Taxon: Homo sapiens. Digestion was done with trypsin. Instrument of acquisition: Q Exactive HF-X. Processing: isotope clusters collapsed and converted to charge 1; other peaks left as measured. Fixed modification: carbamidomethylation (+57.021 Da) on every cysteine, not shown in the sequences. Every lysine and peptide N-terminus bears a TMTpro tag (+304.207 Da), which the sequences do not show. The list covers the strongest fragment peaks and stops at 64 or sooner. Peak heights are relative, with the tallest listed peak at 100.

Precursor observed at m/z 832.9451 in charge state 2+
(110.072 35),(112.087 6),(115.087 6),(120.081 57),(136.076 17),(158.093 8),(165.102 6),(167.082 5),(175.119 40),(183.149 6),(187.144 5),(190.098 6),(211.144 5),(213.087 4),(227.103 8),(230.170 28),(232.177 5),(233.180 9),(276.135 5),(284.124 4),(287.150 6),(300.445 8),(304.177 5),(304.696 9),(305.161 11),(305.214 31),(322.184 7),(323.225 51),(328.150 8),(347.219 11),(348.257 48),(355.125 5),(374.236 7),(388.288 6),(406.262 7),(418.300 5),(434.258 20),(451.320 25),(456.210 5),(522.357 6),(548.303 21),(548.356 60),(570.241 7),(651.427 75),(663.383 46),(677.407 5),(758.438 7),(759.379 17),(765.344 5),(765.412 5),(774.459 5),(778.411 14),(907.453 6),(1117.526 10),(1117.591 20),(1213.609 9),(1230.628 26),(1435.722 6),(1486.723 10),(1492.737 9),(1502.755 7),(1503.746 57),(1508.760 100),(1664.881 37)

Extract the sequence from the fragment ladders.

Precursor: m/z 832.9451; charge: 2+; neutral mass: 1663.876 Da.

y ions read from the C-terminal end; the starting point is water plus a proton (19.018):
y1 175.119: +156.101 = R
y2 322.184: +147.065 = F
y4 548.356: +226.172 = a mass that would fit L/I + L/I
y5 663.383: +115.027 = D
y6 778.411: +115.028 = D
y7 907.453: +129.042 = E
y9 1117.591: +210.138 = a gap that may be L/I + P (this step gives no order)
Delta mass, final y ion to intact peptide (MH+): 547.29 = a gap that may be D + Q, or E + N, or G + W, after taking off the terminal +304.21 (this step gives no order)

Here is the b series, read from the N-terminus and starting from a proton (1.007):
b1 434.258: +433.251 = E with the terminal +304.21
b2 548.303: +114.045 = N
b4 758.438: +210.135 = a gap that may be L/I + P (this step gives no order)
b? 1117.526: +359.088 = a gap, not read here
b? 1230.628: +113.102 = L/I
Mass difference, last b ion to MH+ minus H2O: 416.24 = a gap, not read here

The complement of y 322.184 lies 113.08 from b 1230.628: L/I

What the steps support is EN{210.135}EDDLLFR; they leave the rest open. I and L are not distinguished.

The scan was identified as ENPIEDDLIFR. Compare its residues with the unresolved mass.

PI weighs 210.137, for the gap of 210.135.
Calculated mass 1663.874 Da; observed 1663.876 Da.

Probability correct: 99%
Explained peaks: 175.119: y1+, 322.184: y2+, 548.356: y4+, 663.383: y5+, 778.411: y6+, 907.453: y7+, 1117.591: y9+, 434.258: b1+, 548.303: b2+, 758.438: b4+, 1117.526: b7+, 1230.628: b8+, 158.093: y1-NH3+, 304.177: y2-H2O+, 305.161: y2-NH3+, 406.262: a1+, 1664.881: precursor+, 570.241: internal PIEDD, 112.087: immonium R-NH3, 120.081: immonium F, 305.214: tag ion